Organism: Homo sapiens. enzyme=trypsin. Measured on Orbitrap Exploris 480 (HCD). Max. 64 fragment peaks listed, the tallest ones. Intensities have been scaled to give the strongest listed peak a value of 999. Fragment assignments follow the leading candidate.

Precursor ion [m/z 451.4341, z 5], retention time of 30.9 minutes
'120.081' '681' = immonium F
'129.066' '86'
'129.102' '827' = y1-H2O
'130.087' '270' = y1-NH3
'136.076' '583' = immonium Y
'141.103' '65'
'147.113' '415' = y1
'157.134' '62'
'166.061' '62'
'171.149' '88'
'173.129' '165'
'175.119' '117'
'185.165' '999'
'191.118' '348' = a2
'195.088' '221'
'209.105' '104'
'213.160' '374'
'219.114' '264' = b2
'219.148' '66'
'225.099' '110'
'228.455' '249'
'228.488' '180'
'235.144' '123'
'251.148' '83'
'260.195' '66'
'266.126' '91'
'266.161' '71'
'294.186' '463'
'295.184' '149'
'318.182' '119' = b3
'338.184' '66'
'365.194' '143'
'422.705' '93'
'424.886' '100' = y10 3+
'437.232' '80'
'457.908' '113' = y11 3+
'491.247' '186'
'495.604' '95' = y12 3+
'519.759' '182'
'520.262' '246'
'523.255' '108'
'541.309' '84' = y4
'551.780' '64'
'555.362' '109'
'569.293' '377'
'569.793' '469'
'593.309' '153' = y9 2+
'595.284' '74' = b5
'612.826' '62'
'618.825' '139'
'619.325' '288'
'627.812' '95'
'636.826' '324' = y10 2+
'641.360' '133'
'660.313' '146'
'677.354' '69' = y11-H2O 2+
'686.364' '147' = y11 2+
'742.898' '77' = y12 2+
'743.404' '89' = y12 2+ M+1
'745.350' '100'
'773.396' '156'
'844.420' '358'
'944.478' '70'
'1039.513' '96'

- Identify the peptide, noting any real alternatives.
  AFVYNSSLVSHQEIHHKEK (very high)

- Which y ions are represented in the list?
  y1, y4, y9, y10, y11 and y12.

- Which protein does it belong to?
  Zinc finger and SCAN domain-containing protein 12 (ZSCAN12, O43309), residues 422 to 440.